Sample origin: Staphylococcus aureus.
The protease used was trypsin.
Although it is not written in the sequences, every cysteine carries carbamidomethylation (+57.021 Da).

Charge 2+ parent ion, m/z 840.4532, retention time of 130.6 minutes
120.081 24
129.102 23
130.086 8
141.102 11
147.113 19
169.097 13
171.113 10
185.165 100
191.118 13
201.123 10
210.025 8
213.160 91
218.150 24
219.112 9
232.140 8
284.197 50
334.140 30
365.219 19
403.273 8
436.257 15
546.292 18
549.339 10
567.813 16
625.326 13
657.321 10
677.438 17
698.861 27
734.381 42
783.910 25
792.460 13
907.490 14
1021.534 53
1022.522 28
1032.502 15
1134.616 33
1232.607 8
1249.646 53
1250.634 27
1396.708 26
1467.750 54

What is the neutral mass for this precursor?
The m/z less the proton mass (1.00728), all multiplied by 2, is 1678.892 Da.

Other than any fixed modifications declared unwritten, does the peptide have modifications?
The answer is no.

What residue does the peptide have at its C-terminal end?
Lysine (K).

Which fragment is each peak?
{"imm(F)": 120.081, "y1-H2O": 129.102, "y1-NH3": 130.086, "y1": 147.113, "internal VA": 171.113, "a2": 185.165, "internal AF-CO": 191.118, "y2-NH3": 201.123, "b2": 213.160, "y2": 218.150, "internal AF": 219.112, "b3": 284.197, "internal AFD": 334.140, "y3": 365.219, "y4": 436.257, "b5": 546.292, "y5": 549.339, "y10²⁺": 567.813, "y11²⁺": 625.326, "y6": 677.438, "y12²⁺": 698.861, "y13²⁺": 734.381, "y14²⁺": 783.910, "y7": 792.460, "y8": 907.490, "y9": 1021.534, "y10": 1134.616, "y11-NH3": 1232.607, "y11": 1249.646, "y12": 1396.708, "y13": 1467.750}

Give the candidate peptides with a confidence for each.
IVAFDINDDKLAFAK (99%)

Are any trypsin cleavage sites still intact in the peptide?
Yes; the enzyme missed 1, after K10.

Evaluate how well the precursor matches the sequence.
Calc. m/z 840.4538, error -0.7 ppm.

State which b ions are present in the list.
b2, b3 and b5.